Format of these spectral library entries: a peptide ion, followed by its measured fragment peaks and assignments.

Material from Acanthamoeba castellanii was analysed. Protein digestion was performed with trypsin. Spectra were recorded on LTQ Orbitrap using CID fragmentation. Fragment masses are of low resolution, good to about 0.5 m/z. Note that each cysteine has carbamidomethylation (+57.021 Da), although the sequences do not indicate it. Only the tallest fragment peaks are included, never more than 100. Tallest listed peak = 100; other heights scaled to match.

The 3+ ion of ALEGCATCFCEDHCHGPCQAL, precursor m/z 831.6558
297.36 2
313.21 3 y3-H2O
329.29 3
355.16 3
400.20 3
471.32 2
489.13 2
584.24 3 b6-H2O
597.69 3
602.20 2 b6
606.32 2
645.55 3
660.38 5
662.26 3 y11²⁺
666.78 2
667.41 2
687.73 3
691.07 1
695.37 2
697.31 2
704.33 2
708.45 7
714.89 6
717.23 2
720.64 13
721.82 2
739.60 2
742.35 6 y12²⁺
752.51 6
758.51 15 b19-H2O³⁺
764.63 9
770.44 8
776.42 3 b13²⁺
782.14 3
783.88 2
785.83 2
788.43 6
792.75 2
796.49 3
801.57 2
802.49 3
804.12 6
804.90 3
808.11 8 y20³⁺
810.57 3
811.52 3
813.42 13
814.58 4
816.03 9 y13²⁺
817.07 2
823.58 3
839.16 5
843.22 2
845.31 2
850.87 3
863.40 2 b8
872.40 2
877.30 2
887.23 5
896.12 17 y14²⁺
897.12 2
899.16 2
906.88 2
910.92 3
924.98 4 b15²⁺
927.44 2
937.65 4
938.53 2
946.59 39 y15²⁺
947.51 5
972.94 7
979.83 4
981.99 36 y16²⁺
982.74 21
1025.09 4
1036.81 2
1044.78 5
1045.52 19
1053.17 3
1053.97 4
1062.26 24 y17²⁺
1063.07 8
1080.63 10
1081.72 17 b18²⁺ or y18-H2O²⁺
1082.91 5
1089.73 6
1090.74 100 y18²⁺
1091.50 30
1100.59 2
1107.45 2
1137.50 2
1146.27 21 b19²⁺ or y19-H2O²⁺
1147.02 3
1155.25 69 y19²⁺
1156.07 13
1194.83 2
1238.79 2
1301.66 2
1528.99 2
1664.36 2
Conf.: 99%

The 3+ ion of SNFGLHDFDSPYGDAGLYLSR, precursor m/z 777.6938
349.24 12 b3
368.25 10
386.11 10
388.29 9
450.27 13
515.18 9
532.41 9
538.34 63 y4
539.40 28 y4 13C
557.32 11
564.35 8
572.87 25
590.37 10
593.50 10
606.36 81 y11²⁺
607.06 29
608.21 10
609.42 39 b11²⁺
612.70 10
626.71 22
633.36 9
641.56 12
649.98 33 y12²⁺
651.52 15 y5
653.55 12
677.05 41
679.14 13
682.09 58
685.04 11
687.88 16
690.91 14 b12²⁺
691.67 15
696.74 14
701.66 12
705.35 17
706.48 12
708.45 100 y6
709.41 24 y6 13C
710.62 34
719.46 37 b13²⁺
725.38 16
731.39 14
737.48 21
741.63 13
743.07 30
747.00 14
751.44 10
754.37 31 b7-NH3
756.89 32
759.47 29
760.40 20
766.15 40
768.51 11
789.45 13
795.20 27
796.77 9
803.70 47
811.51 38
812.63 72 b15²⁺
813.45 25
832.68 18
838.55 13 y15²⁺
839.66 13
841.13 38 b16²⁺
842.14 23
875.02 12
883.51 27
884.49 9
888.69 24
889.54 20
894.58 36 y8
895.70 18 y8 13C
897.86 48 b17²⁺
898.53 53
907.50 17
909.64 10
912.94 26
916.72 8
924.58 15
925.69 14
951.60 48 y9
952.63 39
953.56 12
969.81 20
970.46 11
979.56 28
992.77 31
1008.99 12
1033.56 15 b9
1035.73 25 b19²⁺
1036.52 19
1040.02 12
1047.49 10
1079.51 11
1091.75 10
1114.61 13 y10
1115.77 8 y10 13C
1120.55 45 b10
1121.61 17 b10 13C
1167.82 9
Conf.: 99%

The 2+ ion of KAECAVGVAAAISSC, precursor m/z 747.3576
248.14 3 y2-H2O
266.15 12 y2
317.13 7
318.13 2
335.08 3
353.13 36 y3
360.36 3
370.39 5
399.44 3
414.32 3
418.36 2
465.32 2
466.24 16 y4
467.17 2 y4 13C
483.31 5
501.30 3
514.86 8
525.75 5
537.25 14 y5
542.82 2
543.43 3
549.15 3
557.42 3
560.35 3 b5
561.68 5
571.47 7
575.23 4
593.07 7
605.72 5
607.39 4
608.42 16 y6
609.37 3 y6 13C
632.88 3
640.47 6
649.56 9 b14-H2O²⁺
650.68 3
652.84 3
657.53 4
658.78 16
659.42 30 b6
660.50 4 b6 13C
662.73 3
670.90 3
678.10 6
679.44 51 y7
680.41 16 y7 13C
683.68 3
685.47 6
686.51 4
687.39 6
689.38 5
692.44 3
693.57 4
698.51 7
702.38 7
703.26 4
706.07 3
706.93 3
716.63 8
719.29 2
720.27 4
721.53 3
723.42 7
724.56 4
726.43 8
727.39 4
729.61 53
730.51 6
735.97 12
738.50 16 precursor-H2O²⁺
764.67 3
765.53 3
766.62 3
778.37 3 y8
807.31 3
815.42 92 b8
816.50 26 b8 13C
825.52 3
835.36 15 y9
836.34 5 y9 13C
886.51 17 b9
887.56 13 b9 13C
892.59 2
934.66 9 y10
935.55 3 y10 13C
952.21 3
957.64 18 b10
958.55 9 b10 13C
1028.53 38 b11
1029.59 16 b11 13C
1054.96 2
1065.71 5
1141.67 100 b12
1142.72 33 b12 13C
1145.46 2
1228.79 14 b13
1229.70 11 b13 13C
1315.82 8 b14
1316.75 3 b14 13C
1465.85 2
Conf.: 99%